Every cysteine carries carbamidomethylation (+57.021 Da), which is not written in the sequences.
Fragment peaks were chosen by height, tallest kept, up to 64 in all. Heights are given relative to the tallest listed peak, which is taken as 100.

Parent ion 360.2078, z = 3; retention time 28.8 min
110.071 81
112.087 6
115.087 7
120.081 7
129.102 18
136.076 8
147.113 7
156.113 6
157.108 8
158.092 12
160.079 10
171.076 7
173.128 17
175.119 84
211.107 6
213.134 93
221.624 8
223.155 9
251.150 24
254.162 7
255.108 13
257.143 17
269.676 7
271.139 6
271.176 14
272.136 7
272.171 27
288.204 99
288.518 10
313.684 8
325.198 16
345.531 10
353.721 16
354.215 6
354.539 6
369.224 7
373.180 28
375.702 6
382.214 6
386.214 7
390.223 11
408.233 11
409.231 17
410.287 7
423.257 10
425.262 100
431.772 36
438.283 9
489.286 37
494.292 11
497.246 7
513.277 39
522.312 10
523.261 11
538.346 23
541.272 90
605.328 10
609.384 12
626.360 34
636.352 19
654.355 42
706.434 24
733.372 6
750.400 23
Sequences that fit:
* TDRPALHLR (99%)
Modified residues: none
Calculated mass: 1077.6043 Da
Explained intensity: 76%
Backbone bonds with an ion: 8 of 8
Order taken from the database: none
Identified fragments:
175.119 y1+
288.204 y2+
425.262 y3+
213.134 y3++
538.346 y4+
269.676 y4++
609.384 y5+
706.434 y6+
353.721 y6++
431.772 y7++
489.286 y8++
373.180 b3+
541.272 b5+
271.139 b5++
654.355 b6+
157.108 y1-H2O+
158.092 y1-NH3+
271.176 y2-NH3+
408.233 y3-NH3+
423.257 y7-NH3++
523.261 b5-H2O+
636.352 b6-H2O+
513.277 a5+
626.360 a6+
223.155 int LH-CO
251.150 int LH
254.162 int RP
272.136 int DR
325.198 int RPA
438.283 int RPAL
110.071 imm(H)
112.087 imm(R-NH3)

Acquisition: Species: Homo sapiens. The peptides come from proteins digested with trypsin. Precursor fragmentation: HCD.